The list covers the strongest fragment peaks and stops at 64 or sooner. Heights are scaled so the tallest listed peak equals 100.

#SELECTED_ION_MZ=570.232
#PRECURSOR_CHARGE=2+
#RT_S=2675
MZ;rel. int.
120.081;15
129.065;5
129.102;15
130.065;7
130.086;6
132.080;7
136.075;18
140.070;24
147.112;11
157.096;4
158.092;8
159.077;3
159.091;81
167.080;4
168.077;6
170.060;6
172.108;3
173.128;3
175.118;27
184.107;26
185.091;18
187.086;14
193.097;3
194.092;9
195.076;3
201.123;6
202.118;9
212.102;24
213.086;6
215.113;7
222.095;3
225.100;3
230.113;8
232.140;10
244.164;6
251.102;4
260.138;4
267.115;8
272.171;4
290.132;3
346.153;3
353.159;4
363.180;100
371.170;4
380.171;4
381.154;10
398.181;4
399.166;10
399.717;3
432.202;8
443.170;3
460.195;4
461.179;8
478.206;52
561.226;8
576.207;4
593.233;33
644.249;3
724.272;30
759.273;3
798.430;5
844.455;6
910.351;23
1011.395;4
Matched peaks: y3 (363.180); immonium W (159.091); y4 (478.206); y5 (593.233); y6 (724.272); y1 (175.118); b2-H2O (212.102); y7 (910.351); b3-NH3 (399.166); y2 (232.140); a2 (202.118); p-H2O++ (561.226); b2 (230.113); y4-NH3 (461.179); y1-NH3 (158.092); y2-NH3 (215.113); b2-NH3 (213.086); b3-H2O (398.181); y5-NH3 (576.207); y8 (1011.395); y4-H2O (460.195); y3-NH3 (346.153); b5-H2O (644.249); b6-H2O (759.273)
Matches:
- QTWMDN[Deamidated]MGR	very high
PTMs: deamidation on N6
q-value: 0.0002
Species: Mus musculus
Observed mass: 1138.449 Da
Order not fixed by the main ion series: none

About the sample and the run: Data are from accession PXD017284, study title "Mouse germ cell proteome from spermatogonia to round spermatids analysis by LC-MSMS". The sample was obtained from Mus musculus. The protease here was trypsin. Which instrument and fragmentation? Q Exactive HF and HCD.